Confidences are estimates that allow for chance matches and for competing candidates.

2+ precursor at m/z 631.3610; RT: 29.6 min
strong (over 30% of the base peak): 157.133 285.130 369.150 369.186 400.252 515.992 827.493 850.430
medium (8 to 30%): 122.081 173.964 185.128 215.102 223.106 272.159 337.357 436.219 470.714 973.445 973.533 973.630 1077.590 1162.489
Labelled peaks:
- y4, 400.252
- y8, 827.493
- y10 +SY, 1077.590
- b2 +AL, 185.128
- b3 +S, 272.159
- y9-NH3, 973.533
- a2, 157.133
Peptide matches:
* ALSYSNLLPGVK (fairly high, 90%)
Monoisotopic mass: 1260.7078 Da
Bonds covered: 4 of 11
Protein match: Uncharacterized protein (SS50377_17863, V6LP96)
Protein positions: 707-718
Observed mass: 1260.707 Da

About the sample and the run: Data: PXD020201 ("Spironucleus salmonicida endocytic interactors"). Organism(s): Spironucleus salmonicida. The study looks at the endocytic system of Giardia lamblia and related metamonads, including clathrin heavy chain (CHC) and light chain across lineages. For Spironucleus salmonicida, HA-tagged CHC interactors were identified by native (non-cross-linked) co-immunoprecipitation, with co-IPs from non-transgenic wild-type parasites as controls. Experimental condition: extract: native anti-HA co-immunoprecipitation eluate. Proteins were proteolysed with trypsin. Instrument used: Orbitrap Fusion Lumos.